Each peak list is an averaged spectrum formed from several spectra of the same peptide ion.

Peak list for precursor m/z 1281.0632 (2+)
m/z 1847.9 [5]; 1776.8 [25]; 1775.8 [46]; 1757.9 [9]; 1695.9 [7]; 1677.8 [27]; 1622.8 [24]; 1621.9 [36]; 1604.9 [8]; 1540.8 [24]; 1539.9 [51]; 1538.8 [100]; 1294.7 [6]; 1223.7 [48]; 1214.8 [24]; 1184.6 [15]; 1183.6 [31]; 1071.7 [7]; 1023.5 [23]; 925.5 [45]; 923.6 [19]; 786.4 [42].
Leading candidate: Q[Gln->pyro-Glu]GGASQS[Phospho]DKTPEELFHPLGADSQV
Assignment confidence: doubtful
Alternatives: Q[Gln->pyro-Glu]GGAS[Phospho]QSDKTPEELFHPLGADSQV (doubtful); Q[Gln->pyro-Glu]GGASQSDKT[Phospho]PEELFHPLGADSQV (doubtful)
The fragments leave the site open.
Peak annotations, taking the likeliest candidate: y8 786.4, y9 923.6, b10-H3PO4 925.5, b10 1023.5, y11 1183.6, y11+i 1184.6, y12-H2O 1294.7, y14 1538.8, y14+i 1539.9, b16-H3PO4 1677.8, b16-H2O 1757.9, b16 1775.8, b16+i 1776.8

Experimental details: The sample comes from Plasmodium falciparum. Fragmentation: CID. Fragment masses are of low resolution, good to about 0.5 m/z.